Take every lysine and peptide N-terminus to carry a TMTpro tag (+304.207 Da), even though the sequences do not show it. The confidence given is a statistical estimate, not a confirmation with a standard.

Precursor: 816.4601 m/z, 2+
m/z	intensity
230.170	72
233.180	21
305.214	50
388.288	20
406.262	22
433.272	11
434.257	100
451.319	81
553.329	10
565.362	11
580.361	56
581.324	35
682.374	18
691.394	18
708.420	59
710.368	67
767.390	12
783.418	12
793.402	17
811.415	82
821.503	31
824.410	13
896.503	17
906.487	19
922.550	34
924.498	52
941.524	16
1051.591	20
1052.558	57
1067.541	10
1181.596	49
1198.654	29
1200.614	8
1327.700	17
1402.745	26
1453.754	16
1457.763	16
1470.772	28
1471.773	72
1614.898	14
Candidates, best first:
#1 EFETLQEK	0.99
Theoretical neutral mass: 1630.9063 Da; Matched intensity: 71%; Bonds covered: 7 of 7; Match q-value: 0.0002; Source protein: Laminin subunit alpha-3 (Lama3, Q61789); Location: 1898-1905; Taxon: Mus musculus
Ion assignments:
ion	m/z
tag ion	305.214
a1	406.262
b1	434.257
y1	451.319
a2	553.329
y2	580.361
b2	581.324
a3	682.374
y3-NH3	691.394
y3	708.420
b3	710.368
a4	783.418
b4-H2O	793.402
b4	811.415
y4	821.503
a5	896.503
b5-H2O	906.487
y5	922.550
b5	924.498
y6	1051.591
b6	1052.558
b7	1181.596
y7	1198.654

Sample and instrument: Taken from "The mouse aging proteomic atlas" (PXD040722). organism=Mus musculus. Experimental condition: strain: C57BL/6J; genotype: wild type; mixed in run: ages 6, 15, 24 and 30 months. Protease for the digest: trypsin. The experiment used Orbitrap Fusion Lumos as its mass spectrometer.